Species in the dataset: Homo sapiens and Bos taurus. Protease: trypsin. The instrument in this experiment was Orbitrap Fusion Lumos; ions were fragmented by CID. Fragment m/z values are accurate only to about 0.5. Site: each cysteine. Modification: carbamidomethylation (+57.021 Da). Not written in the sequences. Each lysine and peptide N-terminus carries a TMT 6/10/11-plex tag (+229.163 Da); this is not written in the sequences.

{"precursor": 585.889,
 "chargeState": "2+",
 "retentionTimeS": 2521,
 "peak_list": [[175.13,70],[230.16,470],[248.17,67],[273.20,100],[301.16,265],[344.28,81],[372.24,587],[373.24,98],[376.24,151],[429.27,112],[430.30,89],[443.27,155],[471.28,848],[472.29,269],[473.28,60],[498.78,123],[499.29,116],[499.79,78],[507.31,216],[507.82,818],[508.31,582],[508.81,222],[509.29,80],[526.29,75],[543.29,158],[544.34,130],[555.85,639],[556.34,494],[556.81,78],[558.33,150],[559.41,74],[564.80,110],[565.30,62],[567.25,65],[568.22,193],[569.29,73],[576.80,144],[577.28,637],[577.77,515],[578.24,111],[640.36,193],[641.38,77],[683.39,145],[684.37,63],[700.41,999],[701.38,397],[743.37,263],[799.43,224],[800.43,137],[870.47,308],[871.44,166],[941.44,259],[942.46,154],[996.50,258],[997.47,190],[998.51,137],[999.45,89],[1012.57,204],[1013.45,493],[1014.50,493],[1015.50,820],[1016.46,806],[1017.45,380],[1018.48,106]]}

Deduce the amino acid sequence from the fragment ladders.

Converting the precursor at m/z 585.889 (2+) to neutral mass gives 1169.763 Da.

y series, C-terminal residue first, counted from water plus a proton (19.018):
y1 175.13: +156.11 = R
y(n) 700.41: +525.28 = a gap, not read here
y(n) 799.43: +99.02 = V
y(n) 870.47: +71.04 = A
Remaining mass between the last y ion and MH+: 300.30 = A with the terminal +229.16

The b ions, taken from the N-terminus, build up from a proton (1.007):
b1 301.16: +300.15 = A with the terminal +229.16
b2 372.24: +71.08 = A
b3 471.28: +99.04 = V
b4 568.22: +96.94 = P
b6 996.50: +428.28 = possibly A + K(+229.16)
Last b -> MH+ - H2O (whole peptide): 156.26 = R

Reading, N- to C-terminus: AAVP<gap 428.28>R (unresolved stretches are given as masses).

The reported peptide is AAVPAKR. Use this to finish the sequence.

Gap 428.28 -> AK(tmt) (428.295)
The peptide's calculated mass is 1169.765 Da.

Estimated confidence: high
Labelled peaks:
y1	175.13
y4	700.41
y5	799.43
y6	870.47
b1	301.16
b2	372.24
b3	471.28
b4	568.22
b6	996.50
b6^2	498.78
y4-17	683.39
a1	273.20
a2	344.28
a3	443.27
precursor-18^2	576.80
b2+i	373.24
b3+i	472.29
b4+i	569.29
y4-17+i	684.37
y4+i	701.38
y5+i	800.43
y6+i	871.44
b6+i	997.47